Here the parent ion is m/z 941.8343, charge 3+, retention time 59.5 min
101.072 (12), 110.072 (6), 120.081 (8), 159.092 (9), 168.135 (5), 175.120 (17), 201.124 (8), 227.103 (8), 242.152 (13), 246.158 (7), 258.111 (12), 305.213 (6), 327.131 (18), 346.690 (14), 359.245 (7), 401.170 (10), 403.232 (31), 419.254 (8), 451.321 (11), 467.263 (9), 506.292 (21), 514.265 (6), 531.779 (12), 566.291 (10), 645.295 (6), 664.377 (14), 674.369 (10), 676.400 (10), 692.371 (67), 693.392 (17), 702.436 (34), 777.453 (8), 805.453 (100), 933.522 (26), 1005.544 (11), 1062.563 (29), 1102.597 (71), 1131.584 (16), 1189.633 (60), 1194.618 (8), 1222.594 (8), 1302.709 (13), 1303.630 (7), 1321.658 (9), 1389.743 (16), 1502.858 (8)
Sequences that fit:
- (tmtpro)-NSWLQEC(cam)VLSLSPTSDLMVIAR [high]
Mods: a TMTpro tag on the N-terminus and carbamidomethylation on C7; Chemical formula: C117[13C]7H204N30[15N]2O38S2; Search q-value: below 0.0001; Taxon: Mus musculus; Order not shown by the fragments: T14-D16, L17-V19
Labelled peaks: y1 (175.120) | y2 (246.158) | y3 (359.245) | y6 (702.436) | y9 (1005.544) | y10 (1102.597) | y11 (1189.633) | y12 (1302.709) | y13 (1389.743) | b1 (419.254) | b2 (506.292) | b3 (692.371) | b4 (805.453) | b5 (933.522) | b6 (1062.563) | b7 (1222.594) | b8 (1321.658) | y21-NH3^2 (1194.618) | b3-H2O (674.369) | a3 (664.377) | LS internal (201.124) | LQ internal (242.152) | QE internal (258.111) | PTSD internal (401.170) | PTSDLM internal (645.295) | imm(Q) (101.072) | imm(W) (159.092)

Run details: The sample analysed here came from Mus musculus. The sample: material: medial prefrontal cortex. Digested with trypsin. Measured on Orbitrap Fusion Lumos.